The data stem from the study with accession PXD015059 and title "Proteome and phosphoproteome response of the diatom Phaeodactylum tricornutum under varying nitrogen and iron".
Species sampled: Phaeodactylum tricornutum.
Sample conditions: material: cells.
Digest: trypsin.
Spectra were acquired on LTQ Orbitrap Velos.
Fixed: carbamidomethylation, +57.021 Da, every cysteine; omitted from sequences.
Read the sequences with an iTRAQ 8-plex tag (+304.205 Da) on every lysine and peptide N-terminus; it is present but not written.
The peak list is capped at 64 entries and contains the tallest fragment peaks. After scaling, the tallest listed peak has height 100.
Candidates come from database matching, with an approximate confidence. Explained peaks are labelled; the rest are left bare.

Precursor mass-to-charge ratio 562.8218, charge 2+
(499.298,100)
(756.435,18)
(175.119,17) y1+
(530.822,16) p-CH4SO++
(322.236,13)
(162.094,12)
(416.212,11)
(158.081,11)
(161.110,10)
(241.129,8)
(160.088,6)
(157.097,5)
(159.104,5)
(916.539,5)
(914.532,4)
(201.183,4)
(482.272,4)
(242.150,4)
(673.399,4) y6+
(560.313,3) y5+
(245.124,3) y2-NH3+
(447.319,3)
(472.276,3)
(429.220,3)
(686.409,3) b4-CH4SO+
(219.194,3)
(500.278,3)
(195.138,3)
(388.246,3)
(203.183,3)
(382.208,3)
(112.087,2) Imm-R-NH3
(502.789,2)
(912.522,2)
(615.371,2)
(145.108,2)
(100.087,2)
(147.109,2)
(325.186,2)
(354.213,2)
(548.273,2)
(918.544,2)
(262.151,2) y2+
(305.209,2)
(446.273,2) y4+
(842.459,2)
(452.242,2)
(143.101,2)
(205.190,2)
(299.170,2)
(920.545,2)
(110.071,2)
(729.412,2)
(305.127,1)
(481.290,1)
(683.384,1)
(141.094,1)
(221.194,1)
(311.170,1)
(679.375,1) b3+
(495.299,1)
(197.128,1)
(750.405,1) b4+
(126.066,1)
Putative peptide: M(ox)INAISR [0.90]
Mods: oxidation on M1
Chemical formula: C40[13C]7H85N14[15N]O14S
Monoisotopic mass: 1123.6326 Da
Precursor error: -3.2 ppm
Explained intensity: 16%
Backbone bonds with an ion: 6 of 6
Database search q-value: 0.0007
Protein match: Pentacotripeptide-repeat region of PRORP domain-containing protein (PHATRDRAFT_34060, B7FUL8)
Residues: 133-139
Taxon: Phaeodactylum tricornutum